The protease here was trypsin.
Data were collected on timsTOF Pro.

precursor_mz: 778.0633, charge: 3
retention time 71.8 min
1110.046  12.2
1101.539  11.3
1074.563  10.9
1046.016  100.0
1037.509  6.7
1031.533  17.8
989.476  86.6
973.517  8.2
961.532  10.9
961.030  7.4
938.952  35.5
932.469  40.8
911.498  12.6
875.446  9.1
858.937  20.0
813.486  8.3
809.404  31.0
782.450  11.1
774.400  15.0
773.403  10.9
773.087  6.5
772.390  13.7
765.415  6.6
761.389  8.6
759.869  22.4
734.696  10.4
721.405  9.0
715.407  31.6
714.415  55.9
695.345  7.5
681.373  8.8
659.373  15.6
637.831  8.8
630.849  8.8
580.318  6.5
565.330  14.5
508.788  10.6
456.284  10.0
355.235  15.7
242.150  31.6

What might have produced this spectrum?
1. LQITC(+57.02)VVEDDKVGTDLLEER, 0.99

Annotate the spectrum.
242.150 -> b2; 355.235 -> b3; 456.284 -> b4; 580.318 -> y10 2+; 637.831 -> y11 2+; 659.373 -> y5; 695.345 -> y12 2+; 759.869 -> y13 2+; 772.390 -> p-NH3 3+; 774.400 -> y6; 809.404 -> y14 2+; 858.937 -> y15 2+; 875.446 -> y7; 932.469 -> y8; 938.952 -> y16 2+; 989.476 -> y17 2+; 1031.533 -> y9; 1037.509 -> y18-NH3 2+; 1046.016 -> y18 2+; 1101.539 -> y19-NH3 2+; 1110.046 -> y19 2+
Probably co-isolated: GDLQVLRPHLMTC(+57.02)VPTILDR [z=3] - 714.415 -> y6; 782.450 -> b7; 813.486 -> y7; 973.517 -> y8; 1074.563 -> y9